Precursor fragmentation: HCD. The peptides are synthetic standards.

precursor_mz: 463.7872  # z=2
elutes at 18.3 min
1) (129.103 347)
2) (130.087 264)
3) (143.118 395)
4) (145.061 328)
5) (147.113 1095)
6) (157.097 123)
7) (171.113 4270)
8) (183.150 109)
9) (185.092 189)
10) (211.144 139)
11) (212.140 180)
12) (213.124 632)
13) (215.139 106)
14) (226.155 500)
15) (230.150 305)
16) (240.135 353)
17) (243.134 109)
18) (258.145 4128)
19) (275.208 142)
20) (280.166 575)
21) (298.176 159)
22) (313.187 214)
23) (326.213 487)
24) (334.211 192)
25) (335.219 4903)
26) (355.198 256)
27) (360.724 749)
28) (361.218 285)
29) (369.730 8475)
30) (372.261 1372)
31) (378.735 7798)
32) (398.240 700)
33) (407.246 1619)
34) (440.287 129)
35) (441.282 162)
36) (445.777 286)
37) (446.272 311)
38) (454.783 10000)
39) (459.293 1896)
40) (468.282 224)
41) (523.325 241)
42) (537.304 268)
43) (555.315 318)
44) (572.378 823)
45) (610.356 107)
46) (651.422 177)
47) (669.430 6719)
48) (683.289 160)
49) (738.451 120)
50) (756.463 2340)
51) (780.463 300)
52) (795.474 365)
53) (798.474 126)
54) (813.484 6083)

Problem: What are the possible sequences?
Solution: {"IGSPLSPKK": 0.99}

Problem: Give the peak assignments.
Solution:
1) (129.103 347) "y1-H2O"
2) (130.087 264) "y1-NH3"
3) (143.118 395) "a2"
4) (145.061 328) "internal GS"
5) (147.113 1095) "y1"
6) (157.097 123) "internal SP-CO"
7) (171.113 4270) "b2"
8) (183.150 109) "internal PL-CO"
9) (185.092 189) "internal SP"
10) (211.144 139) "internal PL"
11) (212.140 180) "unassigned"
12) (213.124 632) "unassigned"
13) (215.139 106) "unassigned"
14) (226.155 500) "internal PK"
15) (230.150 305) "y4²⁺"
16) (240.135 353) "b3-H2O"
17) (243.134 109) "unassigned"
18) (258.145 4128) "b3"
19) (275.208 142) "y2"
20) (280.166 575) "internal SPL-H2O"
21) (298.176 159) "internal SPL"
22) (313.187 214) "internal SPK"
23) (326.213 487) "y6-H2O²⁺"
24) (334.211 192) "unassigned"
25) (335.219 4903) "y6²⁺"
26) (355.198 256) "b4"
27) (360.724 749) "unassigned"
28) (361.218 285) "unassigned"
29) (369.730 8475) "y7-H2O²⁺"
30) (372.261 1372) "y3"
31) (378.735 7798) "y7²⁺"
32) (398.240 700) "y8-H2O²⁺"
33) (407.246 1619) "y8²⁺"
34) (440.287 129) "a5"
35) (441.282 162) "y4-H2O"
36) (445.777 286) "unassigned"
37) (446.272 311) "unassigned"
38) (454.783 10000) "precursor-H2O²⁺"
39) (459.293 1896) "y4"
40) (468.282 224) "b5"
41) (523.325 241) "internal PLSPK"
42) (537.304 268) "b6-H2O"
43) (555.315 318) "b6"
44) (572.378 823) "y5"
45) (610.356 107) "unassigned"
46) (651.422 177) "y6-H2O"
47) (669.430 6719) "y6"
48) (683.289 160) "unassigned"
49) (738.451 120) "y7-H2O"
50) (756.463 2340) "y7"
51) (780.463 300) "b8"
52) (795.474 365) "y8-H2O"
53) (798.474 126) "unassigned"
54) (813.484 6083) "y8"

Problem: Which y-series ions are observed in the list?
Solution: y1, y2, y3, y4, y5, y6, y7 and y8.